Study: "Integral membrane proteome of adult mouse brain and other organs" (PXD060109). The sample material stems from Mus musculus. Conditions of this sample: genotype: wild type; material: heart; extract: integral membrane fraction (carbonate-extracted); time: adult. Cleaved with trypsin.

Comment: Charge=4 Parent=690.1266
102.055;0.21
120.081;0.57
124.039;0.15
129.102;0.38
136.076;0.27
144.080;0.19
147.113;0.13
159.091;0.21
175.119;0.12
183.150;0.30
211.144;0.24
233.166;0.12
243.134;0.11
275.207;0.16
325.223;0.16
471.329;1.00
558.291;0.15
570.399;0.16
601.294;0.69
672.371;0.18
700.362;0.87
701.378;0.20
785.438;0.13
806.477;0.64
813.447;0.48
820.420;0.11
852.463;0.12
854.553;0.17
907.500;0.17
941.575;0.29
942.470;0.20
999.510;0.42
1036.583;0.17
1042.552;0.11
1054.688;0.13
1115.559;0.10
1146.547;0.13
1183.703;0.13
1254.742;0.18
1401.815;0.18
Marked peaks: imm. E at 102.06, imm. F at 120.08, y1-H2O at 129.10, y1 at 147.11, int. PL-CO at 183.15, int. PL at 211.14, int. IE at 243.13, y2 at 275.21, int. PVK at 325.22, y4 at 471.33, int. PLFAE at 558.29, y5 at 570.40, b5 at 601.29, a6 at 672.37, b6 at 700.36, y15^2 at 806.48, b7 at 813.45, y8 at 854.55, y9 at 941.58, b9 at 999.51, b10 at 1146.55, y11 at 1183.70, y12 at 1254.74, y13 at 1401.82
Peptide call: SRDIEVLEGM[Oxidation]PLFAELSGNLVPVKK
Chance of being right: 99%
Other candidates: -
Chemical formula: C123H205N31O38S
Intensity explained: 76%
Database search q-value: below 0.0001
Precursor neutral mass: 2756.477 Da
Order not shown by the fragments: S1-E5, E8-G9, P11-L12, E15-L16, G18-L20, P22-V23